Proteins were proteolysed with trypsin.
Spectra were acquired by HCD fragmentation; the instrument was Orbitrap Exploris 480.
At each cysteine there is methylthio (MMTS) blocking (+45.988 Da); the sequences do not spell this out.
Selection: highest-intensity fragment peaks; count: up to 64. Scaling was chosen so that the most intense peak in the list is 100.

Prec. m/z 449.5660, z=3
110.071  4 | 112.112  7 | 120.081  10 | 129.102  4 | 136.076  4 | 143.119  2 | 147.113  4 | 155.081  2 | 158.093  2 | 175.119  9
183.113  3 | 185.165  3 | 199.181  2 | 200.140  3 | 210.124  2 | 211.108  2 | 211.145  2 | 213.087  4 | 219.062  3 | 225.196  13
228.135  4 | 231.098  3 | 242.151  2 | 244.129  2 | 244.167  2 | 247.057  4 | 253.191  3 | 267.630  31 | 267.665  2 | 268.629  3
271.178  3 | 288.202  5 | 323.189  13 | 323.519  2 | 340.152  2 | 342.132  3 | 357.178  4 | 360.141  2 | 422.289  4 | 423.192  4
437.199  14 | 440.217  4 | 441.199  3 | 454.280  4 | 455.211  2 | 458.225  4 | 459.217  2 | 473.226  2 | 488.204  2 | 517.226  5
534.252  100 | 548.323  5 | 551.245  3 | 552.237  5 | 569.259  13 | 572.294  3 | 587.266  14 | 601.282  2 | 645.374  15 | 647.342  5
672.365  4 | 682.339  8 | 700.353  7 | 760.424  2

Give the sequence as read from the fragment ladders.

A precursor at m/z 449.5660 with charge 3+ means a neutral mass of 1345.676 Da.

y series from the C-terminal end, starting value H2O + H+ (19.018):
y1 175.119: +156.101 = R
y2 288.202: +113.083 = L/I
y3 437.199: +148.997 = C(+45.99)
y4 534.252: +97.053 = P
y5 647.342: +113.090 = L/I
y6 760.424: +113.082 = L/I
Final y -> MH+: 586.26 = unidentified residues

The b ions, taken from the N-terminus, build up from a proton (1.007):
b2 228.135: +227.128 = possibly A + R, or L/I + N, or Q + V (order not shown)
b3 357.178: +129.043 = E
b4 458.225: +101.047 = T
b5 587.266: +129.041 = E
b6 700.353: +113.087 = L/I

That gives [227.128 Da]ETELLPCLR; these steps do not settle the rest. Read L as L or I.

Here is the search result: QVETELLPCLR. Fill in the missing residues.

QV accounts for the 227.128 gap (calc. 227.127).
Calculated mass 1345.673 Da; observed 1345.676 Da.

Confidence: 0.99
Peak assignments: 534.252 is y4; 267.630 is y4^2; 587.266 is b5; 437.199 is y3; 569.259 is b5-18; 175.119 is y1; 682.339 is b6-18; 700.353 is b6; 517.226 is y4-17; 288.202 is y2; 647.342 is y5; 247.057 is int. PC; 440.217 is b4-18; 213.087 is int. ET-18; 228.135 is b2; 357.178 is b3; 458.225 is b4; 200.140 is a2; 231.098 is int. ET; 271.178 is y2-17; 342.132 is int. ETE-18; 219.062 is int. PC-28; 441.199 is b4-17; 360.141 is int. ETE; 158.093 is y1-17; 210.124 is b2-18; 211.108 is b2-17; 473.226 is int. ETEL; 760.424 is y6; 211.145 is int. LP; 340.152 is b3-17